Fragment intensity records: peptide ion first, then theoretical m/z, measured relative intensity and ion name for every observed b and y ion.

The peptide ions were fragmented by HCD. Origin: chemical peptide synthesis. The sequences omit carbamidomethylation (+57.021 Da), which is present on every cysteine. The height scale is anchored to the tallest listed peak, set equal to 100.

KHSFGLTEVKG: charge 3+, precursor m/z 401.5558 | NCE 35
152.105[2%] (y_3(2+))
177.100[3%] (b_3(2+))
204.134[100%] (y_2)
266.161[20%] (b_2)
267.150[12%] (y_5(2+))
279.145[5%] (b_5(2+))
303.203[60%] (y_3)
335.687[6%] (b_6(2+))
353.193[10%] (b_3)
386.211[5%] (b_7(2+))
432.245[28%] (y_4)
450.732[2%] (b_8(2+))
500.262[12%] (b_4)
500.267[12%] (b_9(2+))
533.293[51%] (y_5)
557.283[29%] (b_5)
646.377[3%] (y_6)
670.367[13%] (b_6)
703.398[5%] (y_7)
771.415[3%] (b_7)
900.457[4%] (b_8)

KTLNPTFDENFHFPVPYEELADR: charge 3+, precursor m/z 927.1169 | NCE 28
175.119[24%] (y_1)
230.150[8%] (b_2)
290.146[2%] (y_2)
343.234[8%] (b_3)
457.277[10%] (b_4)
474.267[8%] (y_4)
496.738[9%] (y_8(2+))
580.783[3%] (b_10(2+))
668.333[8%] (y_11(2+))
722.846[61%] (b_12(2+))
732.352[4%] (y_6)
736.862[4%] (y_12(2+))
796.381[40%] (b_13(2+))
810.396[3%] (y_13(2+))
844.907[3%] (b_14(2+))
867.418[3%] (y_14(2+))
894.441[9%] (b_15(2+))
917.473[7%] (b_8)
931.939[5%] (y_15(2+))
992.468[55%] (y_8)
1046.515[4%] (b_9)
1091.537[6%] (y_9)
1153.542[4%] (b_19(2+))
1160.558[7%] (b_10)
1162.037[15%] (y_19(2+))
1188.589[100%] (y_10)
1219.058[4%] (y_20(2+))
1275.600[5%] (y_21(2+))
1307.627[16%] (b_11)
1335.658[16%] (y_11)

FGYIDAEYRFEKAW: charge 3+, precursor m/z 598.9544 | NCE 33
205.097[100%] (y_1)
276.134[23%] (y_2)
368.160[16%] (b_3)
404.229[8%] (y_3)
500.256[14%] (y_7(2+))
600.296[17%] (y_9(2+))
657.809[31%] (y_10(2+))
680.340[7%] (y_5)
714.351[25%] (y_11(2+))
795.883[14%] (y_12(2+))
824.394[23%] (y_13(2+))
836.441[7%] (y_6)
999.505[14%] (y_7)
1128.547[11%] (y_8)
1314.611[12%] (y_10)

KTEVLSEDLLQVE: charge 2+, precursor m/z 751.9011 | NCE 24
148.060[22%] (y_1)
230.150[1%] (b_2)
247.129[100%] (y_2)
359.193[4%] (b_3)
375.187[30%] (y_3)
451.727[3%] (b_8(2+))
458.261[15%] (b_4)
488.271[7%] (y_4)
508.269[15%] (b_9(2+))
564.811[28%] (b_10(2+))
571.345[27%] (b_5)
601.356[2%] (y_5)
628.840[57%] (b_11(2+))
658.377[6%] (b_6)
678.374[38%] (b_12(2+))
716.383[1%] (y_6)
787.420[7%] (b_7)
845.425[1%] (y_7)
902.447[10%] (b_8)
932.457[3%] (y_8)
1015.531[38%] (b_9)
1045.541[2%] (y_9)
1128.615[43%] (b_10)
1144.610[1%] (y_10)
1256.673[47%] (b_11)
1355.742[1%] (b_12)

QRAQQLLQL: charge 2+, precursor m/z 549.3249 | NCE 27
132.102[5%] (y_1)
260.160[26%] (y_2)
285.167[3%] (b_2)
306.664[21%] (b_5(2+))
363.206[36%] (b_6(2+))
373.245[5%] (y_3)
419.748[18%] (b_7(2+))
483.778[6%] (b_8(2+))
486.329[1%] (y_4)
612.321[32%] (b_5)
725.405[70%] (b_6)
838.489[100%] (b_7)
966.548[11%] (b_8)